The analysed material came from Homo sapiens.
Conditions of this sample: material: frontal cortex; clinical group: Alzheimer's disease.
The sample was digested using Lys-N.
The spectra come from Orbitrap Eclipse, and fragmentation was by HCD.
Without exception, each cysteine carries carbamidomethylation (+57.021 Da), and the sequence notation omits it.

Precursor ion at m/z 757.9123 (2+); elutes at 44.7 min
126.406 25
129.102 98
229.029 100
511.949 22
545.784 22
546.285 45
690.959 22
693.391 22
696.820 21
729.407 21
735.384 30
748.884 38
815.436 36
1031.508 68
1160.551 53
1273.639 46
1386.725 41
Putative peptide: KLLESEAVNENLR
ID confidence: 90%
Mods: none; Elemental formula: C64H111N19O23; Mass error: +0.0 ppm; Intensity explained: 34%; Cleavages seen: 5 of 12; Species: Homo sapiens; Stretches of unproven order: S5-E6, A7-R13
Peak identities:
815.436 → y7
1031.508 → y9
1160.551 → y10
1273.639 → y11
1386.725 → y12